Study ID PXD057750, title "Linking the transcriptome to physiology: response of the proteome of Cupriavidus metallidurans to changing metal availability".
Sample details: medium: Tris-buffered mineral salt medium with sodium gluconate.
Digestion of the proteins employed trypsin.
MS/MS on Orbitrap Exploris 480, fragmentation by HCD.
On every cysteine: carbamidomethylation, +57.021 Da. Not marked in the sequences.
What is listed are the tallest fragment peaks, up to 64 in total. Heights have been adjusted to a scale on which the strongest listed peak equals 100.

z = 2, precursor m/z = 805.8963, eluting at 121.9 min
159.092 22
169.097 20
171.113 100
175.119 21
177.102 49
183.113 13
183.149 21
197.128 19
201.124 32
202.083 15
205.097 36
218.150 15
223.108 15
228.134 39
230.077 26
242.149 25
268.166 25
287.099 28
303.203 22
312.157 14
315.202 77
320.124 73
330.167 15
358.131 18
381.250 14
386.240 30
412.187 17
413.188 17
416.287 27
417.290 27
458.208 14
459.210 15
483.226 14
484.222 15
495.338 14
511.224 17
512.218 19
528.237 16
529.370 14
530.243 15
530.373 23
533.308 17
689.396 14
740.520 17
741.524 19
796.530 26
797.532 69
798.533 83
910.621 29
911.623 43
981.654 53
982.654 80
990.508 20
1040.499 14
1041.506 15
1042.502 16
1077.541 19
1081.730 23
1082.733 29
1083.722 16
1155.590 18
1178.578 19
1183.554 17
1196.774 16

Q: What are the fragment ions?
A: 218.15 is y2, 315.20 is y3, 386.24 is y4, 533.31 is y5, 689.40 is y7, 990.51 is y9, 1077.54 is y10, 1178.58 is y11, 205.10 is b2, 320.12 is b3, 201.12 is y2-17, 177.10 is a2, 312.16 is int. DIT-18, 330.17 is int. DIT, 159.09 is immonium W

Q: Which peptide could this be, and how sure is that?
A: GFDITSWN(deam)GVFAPAK (0.98)

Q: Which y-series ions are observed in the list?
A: y2, y3, y4, y5, y7, y9, y10 and y11.

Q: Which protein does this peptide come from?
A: Extra-cytoplasmic solute receptor (Bug) (bug, Q1LEV4), residues 249 to 263.

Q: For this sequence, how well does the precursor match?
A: theoretical_mz=805.8961; error=+0.2 ppm.